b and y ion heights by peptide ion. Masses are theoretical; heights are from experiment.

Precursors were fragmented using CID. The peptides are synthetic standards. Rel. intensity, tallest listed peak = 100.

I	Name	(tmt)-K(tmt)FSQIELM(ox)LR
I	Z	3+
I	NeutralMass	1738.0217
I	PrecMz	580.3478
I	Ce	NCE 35
|mz|relative abundance|Ion|
|---|---|---|
|596.361|100|b6²⁺|
|652.903|75|b7²⁺|
|475.297|50|b4²⁺|
|531.839|50|b5²⁺|
|726.420|50|b8²⁺|
|790.449|25|y6|
END

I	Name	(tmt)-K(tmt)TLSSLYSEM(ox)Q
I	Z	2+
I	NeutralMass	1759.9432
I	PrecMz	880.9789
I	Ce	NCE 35
|mz|relative abundance|Ion|
|---|---|---|
|734.427|100|b9²⁺|
|807.944|59|b10²⁺|
|1251.771|37|b7|
|626.389|35|b7²⁺|
|669.905|24|b8²⁺|
|1088.708|24|b6|
|1467.846|16|b9|
|544.858|13|b6²⁺|
|801.560|10|b3|
|1338.803|10|b8|
|975.624|9|b5|
|587.428|8|b1|
|294.112|7|y2|
|673.250|6|y5|
|488.316|5|b5²⁺|
|888.592|5|b4|
|510.186|4|y4|
|688.476|4|b2|
|786.334|3|y6|
|1174.530|1|y10|
END

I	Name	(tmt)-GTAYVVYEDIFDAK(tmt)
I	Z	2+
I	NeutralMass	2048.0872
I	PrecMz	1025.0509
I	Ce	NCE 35
|mz|relative abundance|Ion|
|---|---|---|
|447.313|100|y2|
|376.276|88|y1|
|822.492|88|y5|
|1229.625|82|y8|
|1602.789|79|b12|
|721.408|76|b5|
|820.477|76|b6|
|937.519|67|y6|
|983.540|67|b7|
|1328.694|61|y9|
|562.340|55|y3|
|622.340|52|b4|
|1227.609|48|b9|
|1673.826|45|b13|
|1066.562|42|y7|
|709.408|39|y4|
|1340.694|39|b10|
|1112.583|33|b8|
|1427.762|33|y10|
|459.276|27|b3|
|1487.762|27|b11|
|1590.825|24|y11|
|795.916|12|y11²⁺|
|388.239|9|b2|
|533.785|9|y7²⁺|
|615.316|9|y8²⁺|
|1661.862|9|y12|
|1762.910|9|y13|
|881.959|6|y13²⁺|
|831.435|3|y12²⁺|
END

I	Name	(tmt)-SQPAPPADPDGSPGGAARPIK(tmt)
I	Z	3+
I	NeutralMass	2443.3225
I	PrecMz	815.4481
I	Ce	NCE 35
|mz|relative abundance|Ion|
|---|---|---|
|726.412|100|y13²⁺|
|620.372|50|y11²⁺|
|993.520|42|b8|
|916.497|17|y17²⁺|
|613.351|11|b4|
|1205.600|10|b10|
|1000.542|9|y19²⁺|
|445.261|7|b2|
|548.345|5|y9²⁺|
|586.413|3|y3|
|783.925|3|y14²⁺|
|1095.684|3|y9|
|1451.817|3|y13|
|1239.737|2|y11|
|317.202|1|b1|
|376.276|1|y1|
|867.970|1|y16²⁺|
|878.493|1|b7|
|1035.034|1|b20²⁺|
END

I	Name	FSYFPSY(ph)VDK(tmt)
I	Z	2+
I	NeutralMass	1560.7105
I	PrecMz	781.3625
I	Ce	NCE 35
|mz|relative abundance|Ion|
|---|---|---|
|1017.486|100|y6|
|509.246|82|y6²⁺|
|582.781|55|y7²⁺|
|376.276|50|y1|
|729.324|22|b6|
|664.312|19|y8²⁺|
|398.171|14|b3|
|590.371|11|y3|
|1186.449|11|b9|
|491.303|10|y2|
|545.239|9|b4|
|920.433|9|y5|
|1164.554|9|y7|
|1071.422|6|b8|
|642.292|5|b5|
|833.401|5|y4|
|972.354|5|b7|
|707.828|4|y9²⁺|
|235.108|1|b2|
END

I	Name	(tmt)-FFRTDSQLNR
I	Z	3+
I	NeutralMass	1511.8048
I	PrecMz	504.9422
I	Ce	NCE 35
|mz|relative abundance|Ion|
|---|---|---|
|448.745|100|b5²⁺|
|617.337|75|y5|
|669.854|68|b9²⁺|
|556.290|29|b7²⁺|
|680.408|29|b3|
|612.832|24|b8²⁺|
|340.708|15|b3²⁺|
|377.239|11|b1|
|402.246|11|y3|
|524.307|9|b2|
|175.119|7|y1|
|732.363|7|y6|
|492.261|6|b6²⁺|
|530.305|6|y4|
|833.411|6|y7|
|289.162|4|y2|
|568.794|4|y9²⁺|
|391.232|3|b4²⁺|
|495.260|3|y8²⁺|
END

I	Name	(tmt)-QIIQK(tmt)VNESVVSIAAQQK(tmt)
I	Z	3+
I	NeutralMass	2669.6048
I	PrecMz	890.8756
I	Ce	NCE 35
|mz|relative abundance|Ion|
|---|---|---|
|799.488|100|b10²⁺|
|984.598|87|b14²⁺|
|849.022|71|b11²⁺|
|774.467|66|y5|
|749.953|54|b9²⁺|
|703.430|53|y4|
|974.583|49|y7|
|1073.652|38|y8|
|706.437|33|b8²⁺|
|1020.117|33|b15²⁺|
|1084.146|30|b16²⁺|
|632.393|24|y3|
|584.397|21|b3|
|1157.199|19|y17²⁺|
|376.276|18|y1|
|504.334|18|y2|
|1100.657|18|y16²⁺|
|1259.752|16|y10|
|641.916|15|b7²⁺|
|892.538|15|b12²⁺|
|949.080|15|b13²⁺|
|358.229|11|b1|
|535.360|10|b5²⁺|
|471.313|9|b2|
|1148.175|9|b17²⁺|
|712.456|8|b4|
|1172.720|8|y9|
|980.086|6|y14²⁺|
|1044.115|6|y15²⁺|
|487.795|5|y7²⁺|
|1168.782|5|b6|
|1502.838|5|y12|
|1069.713|4|b5|
|751.922|3|y12²⁺|
|1388.795|3|y11|
|1697.036|3|b11|
|1282.825|2|b7|
|1411.867|2|b8|
|1597.968|2|b10|
|1601.906|2|y13|
|444.279|1|y6²⁺|
|586.864|1|y9²⁺|
|1498.899|1|b9|
END

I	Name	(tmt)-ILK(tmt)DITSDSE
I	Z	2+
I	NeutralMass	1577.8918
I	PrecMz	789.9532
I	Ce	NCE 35
|mz|relative abundance|Ion|
|---|---|---|
|672.911|100|b8²⁺|
|716.427|13|b9²⁺|
|571.881|10|b6²⁺|
|521.357|8|b5²⁺|
|1236.652|6|y9|
|928.623|5|b4|
|343.254|4|b1|
|615.397|4|b7²⁺|
|1123.568|3|y8|
|456.338|2|b2|
|651.283|2|y6|
|1041.707|2|b5|
|813.596|1|b3|
|1142.755|1|b6|
END

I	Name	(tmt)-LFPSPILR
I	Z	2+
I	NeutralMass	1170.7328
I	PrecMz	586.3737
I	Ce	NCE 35
|mz|relative abundance|Ion|
|---|---|---|
|682.425|100|y6|
|829.493|93|y7|
|490.323|83|b2|
|343.254|74|b1|
|884.544|49|b6|
|997.628|39|b7|
|674.407|30|b4|
|175.119|22|y1|
|498.340|14|y4|
|771.460|11|b5|
|288.203|9|y2|
|341.716|9|y6²⁺|
|401.287|8|y3|
|415.250|5|y7²⁺|
END

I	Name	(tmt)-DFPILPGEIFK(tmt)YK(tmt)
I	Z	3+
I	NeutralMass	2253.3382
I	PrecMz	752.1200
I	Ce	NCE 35
|mz|relative abundance|Ion|
|---|---|---|
|720.437|100|y8²⁺|
|882.047|52|y11²⁺|
|955.581|47|y12²⁺|
|815.486|33|b5|
|345.197|29|b1|
|702.402|22|b4|
|578.878|19|y5²⁺|
|776.979|19|y9²⁺|
|492.266|18|b2|
|858.510|16|b11²⁺|
|1439.866|14|y8|
|539.339|12|y2|
|376.276|11|y1|
|1043.665|11|y4|
|522.336|9|y4²⁺|
|896.597|7|y3|
|940.042|6|b12²⁺|
|1098.603|5|b8|
|1285.792|5|y6|
|448.802|4|y3²⁺|
|589.318|4|b3|
|643.400|4|y6²⁺|
|833.521|4|y10²⁺|
|1156.749|4|y5|
|1211.687|3|b9|
|671.910|2|y7²⁺|
|969.561|1|b7|
|1342.813|1|y7|
|1358.756|1|b10|
|1552.950|1|y9|
END

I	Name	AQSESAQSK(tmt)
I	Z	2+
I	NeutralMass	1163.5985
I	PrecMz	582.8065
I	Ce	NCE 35
|mz|relative abundance|Ion|
|---|---|---|
|463.308|100|y2|
|591.366|59|y3|
|965.510|58|y7|
|376.276|52|y1|
|749.435|41|y5|
|483.259|40|y7²⁺|
|503.210|38|b5|
|662.403|35|y4|
|547.288|27|y8²⁺|
|702.305|26|b7|
|789.337|24|b8|
|878.478|14|y6|
|416.178|11|b4|
|375.221|9|y5²⁺|
|200.103|8|b2|
|287.135|7|b3|
|439.743|7|y6²⁺|
END

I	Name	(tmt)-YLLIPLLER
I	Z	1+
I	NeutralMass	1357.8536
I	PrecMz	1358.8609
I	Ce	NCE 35
|mz|relative abundance|Ion|
|---|---|---|
|732.486|100|b4|
|619.402|79|b3|
|506.318|33|b2|
|1184.749|33|b8|
|942.623|13|b6|
|1055.707|12|b7|
|627.382|10|y5|
|393.234|6|b1|
|740.466|3|y6|
|829.539|3|b5|
|853.551|3|y7|
|966.635|3|y8|
END

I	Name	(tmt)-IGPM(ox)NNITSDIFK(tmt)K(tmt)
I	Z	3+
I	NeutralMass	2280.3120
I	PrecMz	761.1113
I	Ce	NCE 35
|mz|relative abundance|Ion|
|---|---|---|
|497.328|100|b3|
|970.040|67|y13²⁺|
|733.534|50|y2|
|343.254|17|b1|
|648.900|17|y7²⁺|
|880.602|17|y3|
|953.529|17|b13²⁺|
|1288.641|17|b10|
END